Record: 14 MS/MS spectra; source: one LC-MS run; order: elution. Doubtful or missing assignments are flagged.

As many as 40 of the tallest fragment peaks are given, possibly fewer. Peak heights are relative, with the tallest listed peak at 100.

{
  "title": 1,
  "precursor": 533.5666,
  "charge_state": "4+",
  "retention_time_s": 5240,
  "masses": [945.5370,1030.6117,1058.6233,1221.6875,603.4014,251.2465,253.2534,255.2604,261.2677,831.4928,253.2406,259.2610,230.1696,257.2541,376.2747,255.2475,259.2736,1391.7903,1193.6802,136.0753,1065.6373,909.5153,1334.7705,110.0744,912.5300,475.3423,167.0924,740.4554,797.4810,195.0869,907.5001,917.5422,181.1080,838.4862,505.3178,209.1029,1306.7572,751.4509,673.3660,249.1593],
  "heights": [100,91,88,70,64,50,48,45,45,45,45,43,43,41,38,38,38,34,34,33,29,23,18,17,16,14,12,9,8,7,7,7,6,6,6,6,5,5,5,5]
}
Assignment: [TMT6plex]-K[TMT6plex]EN[Deamidated]NIYLGHAGVK[TMT6plex]
Confidence: 90%
Alternatives: [TMT6plex]-K[TMT6plex]ENN[Deamidated]IYLGHAGVK[TMT6plex], probability 5%
Assigned peaks (top candidate): y1 376.2747; y2 475.3423; y4 603.4014; y5 740.4554; y6 797.4810; b3 831.4928; b4 945.5370; b5 1058.6233; b6 1221.6875; b7 1334.7705; b8 1391.7903; a4 917.5422; int(GH-CO) 167.0924; int(HA-CO) 181.1080; int(GH) 195.0869; int(HA) 209.1029; immonium Y 136.0753; tag ion 230.1696

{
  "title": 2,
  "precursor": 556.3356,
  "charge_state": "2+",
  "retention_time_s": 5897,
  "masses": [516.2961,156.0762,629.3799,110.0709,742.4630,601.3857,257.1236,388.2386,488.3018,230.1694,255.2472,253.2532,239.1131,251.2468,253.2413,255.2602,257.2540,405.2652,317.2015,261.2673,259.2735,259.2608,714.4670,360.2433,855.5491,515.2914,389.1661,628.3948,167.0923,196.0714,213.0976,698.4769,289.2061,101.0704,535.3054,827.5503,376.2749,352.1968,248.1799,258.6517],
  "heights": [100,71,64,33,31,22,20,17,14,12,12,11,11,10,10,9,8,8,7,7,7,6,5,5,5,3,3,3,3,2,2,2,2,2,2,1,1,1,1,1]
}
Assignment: [TMT6plex]-SAQILLTH
Confidence: 99%
Peptide ends: one end was not made by the enzyme
Assigned peaks: y1 156.0762; y2 257.1236; b1 317.2015; b2 388.2386; b3 516.2961; b4 629.3799; b5 742.4630; b6 855.5491; y2-H2O 239.1131; y3-H2O 352.1968; a1 289.2061; a2 360.2433; a3 488.3018; a4 601.3857; a5 714.4670; a6 827.5503; immonium Q 101.0704; immonium H 110.0709; tag ion 230.1694

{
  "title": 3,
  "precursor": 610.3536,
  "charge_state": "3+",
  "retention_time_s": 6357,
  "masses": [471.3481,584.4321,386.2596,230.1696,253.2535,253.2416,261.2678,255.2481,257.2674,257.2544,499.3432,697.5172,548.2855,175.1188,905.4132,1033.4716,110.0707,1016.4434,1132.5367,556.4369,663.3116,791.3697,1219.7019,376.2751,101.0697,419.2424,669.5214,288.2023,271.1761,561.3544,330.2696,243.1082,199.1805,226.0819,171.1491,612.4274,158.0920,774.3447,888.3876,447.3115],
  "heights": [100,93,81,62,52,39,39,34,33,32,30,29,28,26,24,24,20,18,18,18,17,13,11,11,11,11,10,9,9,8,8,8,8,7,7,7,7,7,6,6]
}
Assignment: IK[TMT6plex]LLVQNQDEMLR
Confidence: 99%
Assigned peaks: y1 175.1188; y2 288.2023; y3 419.2424; y4 548.2855; y5 663.3116; y6 791.3697; y7 905.4132; y8 1033.4716; y9 1132.5367; b2 471.3481; b3 584.4321; b4 697.5172; y1-NH3 158.0920; y2-NH3 271.1761; y6-NH3 774.3447; y7-NH3 888.3876; y8-NH3 1016.4434; a3 556.4369; a4 669.5214; int(QN) 243.1082; immonium Q 101.0697; tag ion 230.1696

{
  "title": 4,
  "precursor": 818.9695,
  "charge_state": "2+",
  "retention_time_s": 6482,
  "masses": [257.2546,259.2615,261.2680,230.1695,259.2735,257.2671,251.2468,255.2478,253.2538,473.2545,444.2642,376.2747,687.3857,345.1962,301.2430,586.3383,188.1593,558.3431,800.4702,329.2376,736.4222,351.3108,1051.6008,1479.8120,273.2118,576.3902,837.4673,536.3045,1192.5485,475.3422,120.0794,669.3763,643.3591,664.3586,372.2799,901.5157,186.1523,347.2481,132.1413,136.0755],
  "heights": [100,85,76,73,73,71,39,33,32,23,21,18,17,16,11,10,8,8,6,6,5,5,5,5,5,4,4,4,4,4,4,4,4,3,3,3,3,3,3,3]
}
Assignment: [TMT6plex]-DQITLTC[Carbamidomethyl]TVK[TMT6plex]
Confidence: 99%
Peptide ends: one end was not made by the enzyme
Assigned peaks: y1 376.2747; y2 475.3422; y3 576.3902; y4 736.4222; y5 837.4673; y7 1051.6008; b1 345.1962; b2 473.2545; b3 586.3383; b4 687.3857; b5 800.4702; b6 901.5157; b4-H2O 669.3763; a3 558.3431; tag ion 230.1695

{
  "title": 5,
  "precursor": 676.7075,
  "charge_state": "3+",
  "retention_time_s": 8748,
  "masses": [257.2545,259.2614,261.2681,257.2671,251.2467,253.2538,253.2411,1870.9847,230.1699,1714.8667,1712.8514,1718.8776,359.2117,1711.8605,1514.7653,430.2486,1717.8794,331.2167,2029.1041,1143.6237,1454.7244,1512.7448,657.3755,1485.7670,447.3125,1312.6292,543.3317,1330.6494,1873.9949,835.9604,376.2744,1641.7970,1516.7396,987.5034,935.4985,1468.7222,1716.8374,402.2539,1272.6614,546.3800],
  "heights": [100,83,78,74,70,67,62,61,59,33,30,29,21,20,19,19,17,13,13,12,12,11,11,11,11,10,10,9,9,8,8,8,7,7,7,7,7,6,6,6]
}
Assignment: [TMT6plex]-EAINVEQAFQTVAK[TMT6plex] with a sodium ion in place of a proton (+21.982 Da) (unlocalised)
Confidence: 40%
Assigned peaks: y1 376.2744; y2 447.3125; y3 546.3800; y9 1272.6614; b1 359.2117; b2 430.2486; b3 543.3317; b4 657.3755; a1 331.2167; a2 402.2539; tag ion 230.1699

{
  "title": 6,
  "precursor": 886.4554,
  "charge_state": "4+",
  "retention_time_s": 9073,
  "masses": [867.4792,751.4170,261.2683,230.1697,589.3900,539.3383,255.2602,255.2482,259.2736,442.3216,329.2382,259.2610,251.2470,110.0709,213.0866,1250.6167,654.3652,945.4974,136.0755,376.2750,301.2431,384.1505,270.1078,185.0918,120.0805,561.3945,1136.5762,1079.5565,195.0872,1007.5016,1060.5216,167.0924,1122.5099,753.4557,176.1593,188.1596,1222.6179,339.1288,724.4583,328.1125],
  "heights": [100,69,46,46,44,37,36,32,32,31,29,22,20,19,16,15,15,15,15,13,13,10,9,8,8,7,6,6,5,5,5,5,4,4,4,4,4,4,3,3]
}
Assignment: [TMT6plex]-VLFYDPDGNILDQYK[TMT6plex]NEN[Deamidated]GHPDYK[TMT6plex]
Confidence: 98%
Assigned peaks: y1 376.2750; y2 539.3383; y3 654.3652; y4 751.4170; y6 945.4974; y7 1060.5216; b1 329.2382; b2 442.3216; b3 589.3900; b5 867.4792; b7 1079.5565; b8 1136.5762; b9 1250.6167; a1 301.2431; a3 561.3945; int(GH-CO) 167.0924; int(DP-CO) 185.0918; int(GH) 195.0872; int(DP) 213.0866; int(PDG) 270.1078; int(DPD) 328.1125; int(PDGN) 384.1505; immonium H 110.0709; immonium F 120.0805; immonium Y 136.0755; tag ion 230.1697

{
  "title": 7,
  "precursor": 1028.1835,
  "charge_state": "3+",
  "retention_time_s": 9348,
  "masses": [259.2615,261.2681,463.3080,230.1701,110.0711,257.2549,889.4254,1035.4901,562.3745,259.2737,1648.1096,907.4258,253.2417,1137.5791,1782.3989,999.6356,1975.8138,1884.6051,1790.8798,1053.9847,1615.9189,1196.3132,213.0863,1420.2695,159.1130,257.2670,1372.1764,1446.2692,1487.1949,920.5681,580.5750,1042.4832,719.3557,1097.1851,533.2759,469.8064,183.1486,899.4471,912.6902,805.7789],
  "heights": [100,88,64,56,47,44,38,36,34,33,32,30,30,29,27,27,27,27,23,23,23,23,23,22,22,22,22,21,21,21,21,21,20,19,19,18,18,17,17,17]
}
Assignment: [TMT6plex]-SSEWSTQFPDSN[Deamidated]GTNQSPINLVSK[TMT6plex]
Confidence: 65%
Alternatives: [TMT6plex]-SSEWSTQFPDSNGTN[Deamidated]QSPINLVSK[TMT6plex], probability 15%
Assigned peaks (top candidate): y2 463.3080; y3 562.3745; y7 999.6356; b3 533.2759; b4 719.3557; b6 907.4258; b7 1035.4901; b6-H2O 889.4254; tag ion 230.1701

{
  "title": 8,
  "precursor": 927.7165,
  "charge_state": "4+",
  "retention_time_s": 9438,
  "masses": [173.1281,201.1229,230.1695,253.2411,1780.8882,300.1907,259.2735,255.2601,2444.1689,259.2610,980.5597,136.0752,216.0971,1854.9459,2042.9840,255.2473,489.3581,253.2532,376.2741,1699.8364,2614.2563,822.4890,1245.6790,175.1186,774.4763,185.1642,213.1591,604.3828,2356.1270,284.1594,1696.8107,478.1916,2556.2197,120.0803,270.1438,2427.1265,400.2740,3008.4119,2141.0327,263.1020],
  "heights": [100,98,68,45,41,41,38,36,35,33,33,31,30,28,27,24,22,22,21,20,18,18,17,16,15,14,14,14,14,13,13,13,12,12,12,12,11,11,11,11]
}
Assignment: TVVLSTVSSGYGLSSQVFDFSWDAERDQNK[TMT6plex]R
Confidence: 90%
Assigned peaks: y1 175.1186; y4 774.4763; y8 1245.6790; y12 1780.8882; y14 2042.9840; y18 2444.1689; y20 2614.2563; y24 3008.4119; b2 201.1229; b3 300.1907; y18-NH3 2427.1265; a2 173.1281; int(VL-CO) 185.1642; int(VL) 213.1591; int(SQ) 216.0971; int(FD) 263.1020; immonium F 120.0803; immonium Y 136.0752; tag ion 230.1695

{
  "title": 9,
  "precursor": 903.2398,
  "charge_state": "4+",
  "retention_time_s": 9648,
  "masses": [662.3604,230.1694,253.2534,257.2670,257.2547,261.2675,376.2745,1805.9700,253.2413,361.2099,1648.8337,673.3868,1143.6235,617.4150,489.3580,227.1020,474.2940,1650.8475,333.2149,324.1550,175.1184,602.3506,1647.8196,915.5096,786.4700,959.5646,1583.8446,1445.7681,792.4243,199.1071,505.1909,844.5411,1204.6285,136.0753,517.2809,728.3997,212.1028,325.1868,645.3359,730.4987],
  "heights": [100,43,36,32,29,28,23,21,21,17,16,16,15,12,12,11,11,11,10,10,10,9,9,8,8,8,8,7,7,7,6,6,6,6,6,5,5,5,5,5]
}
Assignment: [TMT6plex]-GK[TMT6plex]WEPDGLNQPPEIPEYDELNIQIK[TMT6plex]
Confidence: 90%
Peptide ends: one end was not made by the enzyme
Assigned peaks: y1 376.2745; y2 489.3580; y3 617.4150; y4 730.4987; y5 844.5411; b4 959.5646; b9^2 728.3997; b10 1583.8446; b10^2 792.4243; immonium Y 136.0753; tag ion 230.1694

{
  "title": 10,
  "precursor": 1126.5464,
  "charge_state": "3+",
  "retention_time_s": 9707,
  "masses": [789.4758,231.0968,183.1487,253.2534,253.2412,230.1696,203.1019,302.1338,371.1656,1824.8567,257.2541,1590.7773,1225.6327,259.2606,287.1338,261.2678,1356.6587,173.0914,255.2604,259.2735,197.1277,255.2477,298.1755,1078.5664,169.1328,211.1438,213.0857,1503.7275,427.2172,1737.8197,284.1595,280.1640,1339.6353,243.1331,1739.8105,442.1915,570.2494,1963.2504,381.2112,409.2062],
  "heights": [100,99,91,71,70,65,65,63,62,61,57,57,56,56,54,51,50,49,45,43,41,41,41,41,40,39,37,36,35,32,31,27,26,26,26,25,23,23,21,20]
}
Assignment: TEATGQIETPISEPVSFSFMFSSDK[TMT6plex]EQR
Confidence: 90%
Assigned peaks: y4 789.4758; y7 1078.5664; y8 1225.6327; y9 1356.6587; y10 1503.7275; y11 1590.7773; y12 1737.8197; y13 1824.8567; b2 231.0968; b3 302.1338; b2-H2O 213.0857; b5-H2O 442.1915; b6-H2O 570.2494; b13-H2O 1339.6353; a2 203.1019; int(PV-CO) 169.1328; int(AT) 173.0914; int(PI-CO) 183.1487; int(PV) 197.1277; int(PI) 211.1438; int(IE) 243.1331; int(PIS-H2O) 280.1640; int(PVS) 284.1595; int(TGQ) 287.1338; int(PIS) 298.1755; int(PISE) 427.2172; tag ion 230.1696

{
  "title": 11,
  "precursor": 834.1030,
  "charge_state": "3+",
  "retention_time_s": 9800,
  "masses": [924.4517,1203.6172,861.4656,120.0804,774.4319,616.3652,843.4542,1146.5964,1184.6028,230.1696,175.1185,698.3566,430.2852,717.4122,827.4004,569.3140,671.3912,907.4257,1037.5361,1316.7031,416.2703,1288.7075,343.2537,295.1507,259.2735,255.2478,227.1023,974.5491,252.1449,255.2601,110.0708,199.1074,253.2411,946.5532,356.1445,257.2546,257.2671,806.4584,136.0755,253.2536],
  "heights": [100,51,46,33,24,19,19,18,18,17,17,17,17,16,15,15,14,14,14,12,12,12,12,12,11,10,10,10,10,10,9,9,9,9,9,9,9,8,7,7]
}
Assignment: [TMT6plex]-LSWTGSIGDGLFLPEETGVHR
Confidence: 75%
Assigned peaks: y1 175.1185; y5 569.3140; y6 698.3566; y7 827.4004; y8 924.4517; y9 1037.5361; y10 1184.6028; b1 343.2537; b2 430.2852; b3 616.3652; b4 717.4122; b5 774.4319; b6 861.4656; b7 974.5491; b9 1146.5964; b10 1203.6172; b11 1316.7031; y2-NH3 295.1507; y8-NH3 907.4257; b6-H2O 843.4542; a7 946.5532; a11 1288.7075; int(PE-CO) 199.1074; int(PE) 227.1023; int(PEE) 356.1445; immonium H 110.0708; immonium F 120.0804; tag ion 230.1696

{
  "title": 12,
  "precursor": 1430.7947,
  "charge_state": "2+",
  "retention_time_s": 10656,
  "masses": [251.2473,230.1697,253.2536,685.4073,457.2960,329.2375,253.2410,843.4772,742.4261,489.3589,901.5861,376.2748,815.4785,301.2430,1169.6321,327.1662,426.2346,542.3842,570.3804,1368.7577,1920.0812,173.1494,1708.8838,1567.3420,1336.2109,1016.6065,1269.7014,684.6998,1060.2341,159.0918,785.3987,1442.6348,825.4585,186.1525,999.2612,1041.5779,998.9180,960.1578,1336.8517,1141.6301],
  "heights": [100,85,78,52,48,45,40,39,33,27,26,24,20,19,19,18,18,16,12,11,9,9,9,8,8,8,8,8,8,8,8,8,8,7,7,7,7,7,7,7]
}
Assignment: [TMT6plex]-VQIDGTPTQVVWYQN[Deamidated]GELIIK[TMT6plex]
Confidence: 98%
Assigned peaks: y1 376.2748; y2 489.3589; y6 901.5861; b1 329.2375; b2 457.2960; b3 570.3804; b4 685.4073; b5 742.4261; b6 843.4772; b8 1041.5779; b9 1169.6321; b6-H2O 825.4585; a1 301.2430; a3 542.3842; a6 815.4785; int(PTQ) 327.1662; int(PTQV) 426.2346; immonium W 159.0918; tag ion 230.1697

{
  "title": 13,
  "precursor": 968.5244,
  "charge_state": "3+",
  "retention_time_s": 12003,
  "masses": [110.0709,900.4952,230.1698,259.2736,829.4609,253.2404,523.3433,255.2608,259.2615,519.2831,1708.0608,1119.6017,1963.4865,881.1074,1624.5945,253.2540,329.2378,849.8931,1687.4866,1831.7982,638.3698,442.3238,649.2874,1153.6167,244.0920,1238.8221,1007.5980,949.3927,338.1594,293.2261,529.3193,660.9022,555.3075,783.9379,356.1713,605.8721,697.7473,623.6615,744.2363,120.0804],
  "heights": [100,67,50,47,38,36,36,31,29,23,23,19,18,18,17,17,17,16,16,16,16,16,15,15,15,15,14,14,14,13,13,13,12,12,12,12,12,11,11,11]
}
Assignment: [TMT6plex]-VLSANN[Deamidated]AHFAQVEGLLEEIDFK[TMT6plex]
Confidence: 55%
Alternatives: [TMT6plex]-VLSAN[Deamidated]NAHFAQVEGLLEEIDFK[TMT6plex], probability 20%
Assigned peaks (top candidate): y2 523.3433; y3 638.3698; b1 329.2378; b2 442.3238; b6 829.4609; b7 900.4952; b8^2 519.2831; int(AHF) 356.1713; immonium H 110.0709; immonium F 120.0804; tag ion 230.1698

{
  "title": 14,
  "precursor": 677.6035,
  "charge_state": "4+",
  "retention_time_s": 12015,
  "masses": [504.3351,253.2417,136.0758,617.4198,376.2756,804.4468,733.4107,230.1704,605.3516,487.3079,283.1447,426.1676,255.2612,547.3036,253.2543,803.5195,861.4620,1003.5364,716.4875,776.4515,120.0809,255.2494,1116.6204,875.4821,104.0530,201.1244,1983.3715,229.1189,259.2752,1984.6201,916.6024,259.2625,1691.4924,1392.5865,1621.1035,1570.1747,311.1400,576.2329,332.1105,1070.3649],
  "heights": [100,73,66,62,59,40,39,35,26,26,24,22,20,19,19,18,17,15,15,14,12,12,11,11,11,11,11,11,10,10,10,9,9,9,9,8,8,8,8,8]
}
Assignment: [TMT6plex]-IFDAGAAQLGTEEAEINSILC[Carbamidomethyl]VR as its M+1 isotope
Confidence: 90%
Assigned peaks: y4 547.3036; y7 861.4620; b3 605.3516; b5 733.4107; b6 804.4468; b7 875.4821; b8 1003.5364; b9 1116.6204; a6 776.4515; immonium F 120.0809; tag ion 230.1704

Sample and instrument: Sample species: Mytilus galloprovincialis. Conditions of this sample: material: oocytes; multiplexed conditions: seawater control, DMSO 1.5 M, ethylene glycol 1.5 M, each cryoprotectant with flash freezing or monitored slow freezing; fraction: 5. Enzymatic digestion was performed using trypsin. Source instrument: LTQ Orbitrap Elite.